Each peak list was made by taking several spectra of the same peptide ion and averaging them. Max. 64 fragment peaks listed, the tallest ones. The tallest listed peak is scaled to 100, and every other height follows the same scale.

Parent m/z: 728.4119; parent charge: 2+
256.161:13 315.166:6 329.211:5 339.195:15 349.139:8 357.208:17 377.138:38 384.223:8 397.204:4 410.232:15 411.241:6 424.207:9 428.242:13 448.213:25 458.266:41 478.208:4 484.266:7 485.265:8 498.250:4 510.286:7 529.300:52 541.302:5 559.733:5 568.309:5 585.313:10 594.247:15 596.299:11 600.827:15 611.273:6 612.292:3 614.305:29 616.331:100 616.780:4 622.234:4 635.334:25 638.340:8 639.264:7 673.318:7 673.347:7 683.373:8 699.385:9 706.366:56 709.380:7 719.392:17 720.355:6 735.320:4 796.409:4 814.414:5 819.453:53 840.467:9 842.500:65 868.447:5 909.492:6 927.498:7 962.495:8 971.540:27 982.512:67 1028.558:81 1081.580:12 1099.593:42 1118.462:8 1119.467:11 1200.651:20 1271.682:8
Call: ALATAGELLSAPVSR, 99%
Molecular formula: C63H110N18O21
Calculated mass: 1454.8093 Da
What each peak is: y6 = 616.33; y10 = 1028.56; y8 = 842.50; y5 = 529.30; y11 = 1099.59; y4 = 458.27; b7 = 614.31; y9 = 971.54; y12 = 1200.65; precursor-H2O^2 = 719.39; b4 = 357.21; b5-H2O = 410.23; b4-H2O = 339.20; y12^2 = 600.83; b3 = 256.16; b5 = 428.24; y11-H2O = 1081.58; b7-H2O = 596.30; b9 = 840.47; y13 = 1271.68; b6 = 485.27; b8-H2O = 709.38; b10 = 927.50; b10-H2O = 909.49; b5-H2O+i = 411.24; y11-H2O^2 = 541.30; a4 = 329.21

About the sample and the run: Sample organism: Zea mays. The experiment used CID for fragmentation.